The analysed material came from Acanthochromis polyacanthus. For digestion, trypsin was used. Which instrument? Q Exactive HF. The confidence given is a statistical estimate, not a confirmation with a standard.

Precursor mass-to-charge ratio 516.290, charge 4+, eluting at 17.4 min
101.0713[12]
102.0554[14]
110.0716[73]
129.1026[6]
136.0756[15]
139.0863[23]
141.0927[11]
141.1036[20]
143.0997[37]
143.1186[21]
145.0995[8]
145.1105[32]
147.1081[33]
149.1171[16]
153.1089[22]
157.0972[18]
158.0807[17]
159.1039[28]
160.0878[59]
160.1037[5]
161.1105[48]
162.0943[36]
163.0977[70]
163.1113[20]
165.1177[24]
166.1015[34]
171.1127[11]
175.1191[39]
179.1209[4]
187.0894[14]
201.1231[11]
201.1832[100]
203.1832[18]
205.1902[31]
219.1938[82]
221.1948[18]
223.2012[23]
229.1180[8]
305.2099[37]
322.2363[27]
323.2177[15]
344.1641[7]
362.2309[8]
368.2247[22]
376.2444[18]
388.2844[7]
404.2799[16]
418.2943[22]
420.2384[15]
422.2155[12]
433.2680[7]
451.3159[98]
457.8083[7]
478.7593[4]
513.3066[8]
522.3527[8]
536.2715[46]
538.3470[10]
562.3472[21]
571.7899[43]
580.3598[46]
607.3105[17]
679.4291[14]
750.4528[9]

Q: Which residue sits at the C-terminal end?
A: Lysine [K].

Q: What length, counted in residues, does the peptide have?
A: 14 residues in total.

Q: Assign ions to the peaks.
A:
y1: 451.3159
y2: 580.3598
y3: 679.4291
y4: 750.4528
b1: 376.2444
b2: 513.3066
b5^2+: 422.2155
b6^2+: 478.7593
b7^2+: 536.2715
b8^2+: 571.7899
b9^2+: 607.3105
y2-H2O: 562.3472
immonium E: 102.0554
immonium H: 110.0716
whole tag: 305.2099

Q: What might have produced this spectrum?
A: (itraq8)-AHSENLDAAVAVEK(itraq8)
How sure: 99%

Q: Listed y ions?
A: y1, y2, y3 and y4.

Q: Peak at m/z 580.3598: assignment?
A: m/z 580.3598 is y2: the last 2 residues (EK), charge 1+.